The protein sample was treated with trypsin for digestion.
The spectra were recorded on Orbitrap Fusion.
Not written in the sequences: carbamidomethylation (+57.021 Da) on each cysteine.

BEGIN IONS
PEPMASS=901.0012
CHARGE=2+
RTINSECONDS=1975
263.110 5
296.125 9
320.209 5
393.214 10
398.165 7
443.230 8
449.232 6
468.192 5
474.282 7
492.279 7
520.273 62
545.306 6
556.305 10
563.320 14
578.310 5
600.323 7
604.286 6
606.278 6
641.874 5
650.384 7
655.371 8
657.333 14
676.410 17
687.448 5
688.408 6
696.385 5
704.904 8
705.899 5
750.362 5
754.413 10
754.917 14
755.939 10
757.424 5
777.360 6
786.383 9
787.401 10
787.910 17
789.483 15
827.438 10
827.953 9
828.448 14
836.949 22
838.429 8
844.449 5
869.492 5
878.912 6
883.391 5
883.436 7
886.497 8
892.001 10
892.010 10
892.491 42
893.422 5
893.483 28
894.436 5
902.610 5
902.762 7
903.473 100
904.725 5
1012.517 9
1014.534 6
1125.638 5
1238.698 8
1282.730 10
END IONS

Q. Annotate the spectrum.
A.
y4 520.273
precursor-17^2 892.491
y15^2 836.949
b6 676.410
b7 789.483
y15-17^2 828.448
y5 657.333
b5 563.320
b14^2 M+1 754.917
precursor-18^2 892.001
b14^2 754.413
y7 827.438
b3 393.214
y9 1012.517
b15^2 827.953
y11 1238.698
y13^2 704.904
y12^2 655.371
b8-17 886.497
b4 492.279
b5-18 545.306
y13-17^2 696.385

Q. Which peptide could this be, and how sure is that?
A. {"KYTVALLNAGLHPEFK": 0.99}

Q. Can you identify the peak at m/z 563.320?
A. You are looking at b5 at m/z 563.320, which corresponds to the first 5 residues (KYTVA), charge 1+.

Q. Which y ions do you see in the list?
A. y4, y5, y7, y9, y11, y12, y13 and y15.

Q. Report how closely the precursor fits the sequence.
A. The m/z should be 901.0040 in theory, so the error is -3.1 ppm.